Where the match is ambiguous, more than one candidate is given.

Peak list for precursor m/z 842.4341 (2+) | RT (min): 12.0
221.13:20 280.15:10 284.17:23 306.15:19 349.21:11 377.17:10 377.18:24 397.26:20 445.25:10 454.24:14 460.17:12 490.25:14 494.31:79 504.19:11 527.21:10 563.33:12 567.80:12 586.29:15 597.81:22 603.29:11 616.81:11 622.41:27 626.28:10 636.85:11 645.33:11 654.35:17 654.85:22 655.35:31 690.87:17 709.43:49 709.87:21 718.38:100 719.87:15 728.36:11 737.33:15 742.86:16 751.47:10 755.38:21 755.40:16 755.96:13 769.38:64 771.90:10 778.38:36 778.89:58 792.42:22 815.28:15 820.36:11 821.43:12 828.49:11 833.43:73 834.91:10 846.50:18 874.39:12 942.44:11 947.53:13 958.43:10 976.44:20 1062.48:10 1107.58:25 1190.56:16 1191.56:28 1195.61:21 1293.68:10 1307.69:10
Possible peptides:
#1 TFGALSC(cam)THSKPIHK | 0.99
Chemical formula: C74H118N22O21S; Calculated mass: 1682.8563 Da; Error: -1.6 ppm; Bonds covered: 13 of 14; Order not fixed by the main ion series: T1-F2
Fragment ions:
284.17  y_2+
397.26  y_3+
494.31  y_4+
622.41  y_5+
709.43  y_6+
846.50  y_7+
947.53  y_8+
1107.58  y_9+
597.81  y_10++
1307.69  y_11+
654.35  y_11++
718.38  y_13++
306.15  b_3+
377.18  b_4+
737.33  b_7+
1062.48  b_10+
1190.56  b_11+
769.38  b_14++
828.49  y_7-H2O+
709.87  y_13-NH3++
820.36  b_8-H2O+
221.13  a_2+
833.43  precursor-H2O++
454.24  int THSK
654.85  y_11++ 13C
655.35  y_11++ 13C2

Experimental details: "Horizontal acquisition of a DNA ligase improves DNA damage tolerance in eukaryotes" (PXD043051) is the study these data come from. The origin of the sample is Adineta vaga. Experimental condition: material: whole animal soluble protein extract. The digest was prepared with trypsin. The mass spectrometer used for acquisition was timsTOF Pro.